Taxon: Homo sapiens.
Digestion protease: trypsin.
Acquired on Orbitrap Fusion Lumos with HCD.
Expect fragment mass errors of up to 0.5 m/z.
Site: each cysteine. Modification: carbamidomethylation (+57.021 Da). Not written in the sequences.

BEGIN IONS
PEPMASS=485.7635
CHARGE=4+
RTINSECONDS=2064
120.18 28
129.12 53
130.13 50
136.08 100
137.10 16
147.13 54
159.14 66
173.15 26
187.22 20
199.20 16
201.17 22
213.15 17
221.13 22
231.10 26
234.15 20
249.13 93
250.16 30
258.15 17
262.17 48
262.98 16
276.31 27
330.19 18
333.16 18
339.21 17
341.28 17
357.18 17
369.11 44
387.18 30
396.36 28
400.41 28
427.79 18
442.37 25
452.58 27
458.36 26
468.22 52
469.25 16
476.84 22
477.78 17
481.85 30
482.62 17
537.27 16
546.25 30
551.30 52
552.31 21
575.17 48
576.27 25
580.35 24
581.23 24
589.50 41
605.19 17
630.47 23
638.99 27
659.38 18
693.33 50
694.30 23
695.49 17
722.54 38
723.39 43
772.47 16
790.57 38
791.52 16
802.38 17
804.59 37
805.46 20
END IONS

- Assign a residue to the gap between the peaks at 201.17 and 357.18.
  Here the gap is 156.01, a match for arginine (R) with its residue mass of 156.10.

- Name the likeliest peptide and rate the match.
  SIRGHLQGYRIYYWK [0.99]

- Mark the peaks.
  - Y immonium, 136.08
- W immonium, 159.14
- y1, 147.13
- y1-18, 129.12
- b5, 551.30
- y8^2, 575.17
- b12^2, 723.39
- b13^2, 804.59
- y7^2, 546.25
- y9^2, 638.99
- b5^2, 276.31
- a2, 173.15
- b2, 201.17
- b5 13C, 552.31
- y2, 333.16
- y4, 659.38
- b3, 357.18
- b3-18, 339.21
- y5, 772.47

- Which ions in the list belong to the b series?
  b2, b3, b5, b12 and b13.

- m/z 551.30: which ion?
  m/z: 551.30 | Ion: b5 | Description: the first 5 residues (SIRGH), charge 1+